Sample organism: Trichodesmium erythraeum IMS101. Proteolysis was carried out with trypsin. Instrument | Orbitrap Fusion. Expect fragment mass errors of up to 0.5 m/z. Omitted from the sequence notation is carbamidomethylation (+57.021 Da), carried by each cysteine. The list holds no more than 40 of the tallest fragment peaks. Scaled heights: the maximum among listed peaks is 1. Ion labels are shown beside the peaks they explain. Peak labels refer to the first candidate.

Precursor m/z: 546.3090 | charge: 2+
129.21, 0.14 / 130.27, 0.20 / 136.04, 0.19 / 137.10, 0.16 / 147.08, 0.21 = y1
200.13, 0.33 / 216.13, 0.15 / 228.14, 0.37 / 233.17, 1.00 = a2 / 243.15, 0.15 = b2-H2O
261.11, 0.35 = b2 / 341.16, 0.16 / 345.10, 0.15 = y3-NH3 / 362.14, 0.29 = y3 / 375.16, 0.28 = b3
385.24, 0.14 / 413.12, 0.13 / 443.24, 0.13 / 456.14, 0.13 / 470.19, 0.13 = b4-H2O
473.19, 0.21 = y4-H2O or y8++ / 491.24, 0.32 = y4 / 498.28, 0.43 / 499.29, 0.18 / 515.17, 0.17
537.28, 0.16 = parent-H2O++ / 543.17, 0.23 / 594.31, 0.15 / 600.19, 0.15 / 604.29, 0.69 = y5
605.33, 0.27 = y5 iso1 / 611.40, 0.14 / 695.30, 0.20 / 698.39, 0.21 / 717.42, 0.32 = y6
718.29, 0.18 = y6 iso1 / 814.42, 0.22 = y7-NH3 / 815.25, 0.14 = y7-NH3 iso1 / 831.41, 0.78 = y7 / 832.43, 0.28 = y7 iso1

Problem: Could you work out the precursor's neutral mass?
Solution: The calculation (m/z − 1.00728) × 2 returns 1090.603 Da.

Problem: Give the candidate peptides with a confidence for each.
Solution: {"FLNLLENTK": "99%"}